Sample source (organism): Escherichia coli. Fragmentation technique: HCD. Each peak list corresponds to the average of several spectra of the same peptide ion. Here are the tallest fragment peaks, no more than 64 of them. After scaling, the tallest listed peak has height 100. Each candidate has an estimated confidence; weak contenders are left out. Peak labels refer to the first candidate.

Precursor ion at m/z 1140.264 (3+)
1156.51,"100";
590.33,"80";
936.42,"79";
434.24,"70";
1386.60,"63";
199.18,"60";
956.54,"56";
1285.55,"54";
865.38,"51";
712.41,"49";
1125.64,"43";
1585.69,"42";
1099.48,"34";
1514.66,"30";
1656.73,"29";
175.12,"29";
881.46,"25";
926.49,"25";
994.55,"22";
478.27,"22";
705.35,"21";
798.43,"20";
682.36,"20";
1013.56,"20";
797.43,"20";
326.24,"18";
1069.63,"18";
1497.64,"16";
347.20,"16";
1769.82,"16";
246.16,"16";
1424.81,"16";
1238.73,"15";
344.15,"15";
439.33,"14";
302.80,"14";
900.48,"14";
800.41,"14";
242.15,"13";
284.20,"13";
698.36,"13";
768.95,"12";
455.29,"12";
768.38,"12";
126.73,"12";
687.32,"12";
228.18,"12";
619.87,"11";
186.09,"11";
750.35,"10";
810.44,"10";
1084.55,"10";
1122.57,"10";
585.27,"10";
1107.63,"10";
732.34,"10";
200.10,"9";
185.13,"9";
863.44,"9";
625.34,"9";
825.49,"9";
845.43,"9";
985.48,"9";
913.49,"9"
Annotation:
m/z 1156.51: y11
m/z 590.33: y6
m/z 936.42: y9
m/z 434.24: y4
m/z 1386.60: y13
m/z 199.18: a2
m/z 1285.55: y12
m/z 865.38: y8
m/z 1125.64: b10
m/z 1585.69: y15
m/z 1099.48: y10
m/z 1514.66: y14
m/z 1656.73: y16
m/z 175.12: y1
m/z 881.46: b8-18
m/z 994.55: b9-18
m/z 705.35: y7
m/z 798.43: b7
m/z 326.24: internal LIV
m/z 1497.64: y14-17
m/z 347.20: y3
m/z 1769.82: y17
m/z 246.16: y2
m/z 1238.73: b11
m/z 344.15: internal VED
m/z 439.33: b4
m/z 242.15: internal LQ
m/z 284.20: internal GLI
m/z 455.29: internal LIVE
m/z 186.09: internal QG
m/z 1107.63: b10-18
m/z 200.10: internal AQ
m/z 185.13: internal LA
Candidate: ILIVEDDTLLLQGLILAAQTEGYAC[Carbamidomethyl]DGVSTAR, 0.99
PTMs: carbamidomethylation on C25
Molecular formula: C149H248N38O51S
Calculated mass: 3417.7701 Da